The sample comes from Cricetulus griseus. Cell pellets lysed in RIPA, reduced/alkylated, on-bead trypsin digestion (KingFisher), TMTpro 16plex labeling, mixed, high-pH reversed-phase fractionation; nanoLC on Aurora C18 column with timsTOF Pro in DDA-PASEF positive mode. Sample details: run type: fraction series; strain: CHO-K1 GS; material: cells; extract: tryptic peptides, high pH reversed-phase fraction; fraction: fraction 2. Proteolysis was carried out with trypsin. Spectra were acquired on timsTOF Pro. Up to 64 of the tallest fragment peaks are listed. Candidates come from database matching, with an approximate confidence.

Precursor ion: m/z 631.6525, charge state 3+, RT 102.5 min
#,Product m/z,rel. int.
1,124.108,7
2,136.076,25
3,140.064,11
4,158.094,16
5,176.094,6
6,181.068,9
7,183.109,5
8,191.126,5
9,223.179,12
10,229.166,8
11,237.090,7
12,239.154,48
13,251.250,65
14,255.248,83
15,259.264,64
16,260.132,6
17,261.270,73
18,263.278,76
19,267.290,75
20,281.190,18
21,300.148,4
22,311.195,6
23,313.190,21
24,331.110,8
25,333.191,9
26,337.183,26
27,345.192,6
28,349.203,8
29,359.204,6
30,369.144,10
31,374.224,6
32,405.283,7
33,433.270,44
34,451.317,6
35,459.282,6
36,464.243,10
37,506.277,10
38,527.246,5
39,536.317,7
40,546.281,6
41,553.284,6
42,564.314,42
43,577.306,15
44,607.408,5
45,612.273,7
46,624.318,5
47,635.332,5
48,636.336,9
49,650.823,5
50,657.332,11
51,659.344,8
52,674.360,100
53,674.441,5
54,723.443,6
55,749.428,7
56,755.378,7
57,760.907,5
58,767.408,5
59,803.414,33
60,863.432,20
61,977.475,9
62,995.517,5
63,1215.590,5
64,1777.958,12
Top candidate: (tmtpro)-QMPSDNLEPAFSPR (confidence 99%)
Modifications: a TMTpro tag on the N-terminus
Formula: C76[13C]7H130N20[15N]2O26S
Precursor error: -3.5 ppm
Share of listed intensity explained: 28%
Bond coverage: 9 of 13
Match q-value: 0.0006
Neutral mass: 1891.936 Da
Ions assigned: 158.094 = y1-NH3, 359.204 = y3, 405.283 = a1, 433.270 = b1, 506.277 = y4, 527.246 = internal PSDNL, 536.317 = a2, 564.314 = b2, 577.306 = y5, 657.332 = y6-NH3, 674.360 = y6, 803.414 = y7, 863.432 = b5, 977.475 = b6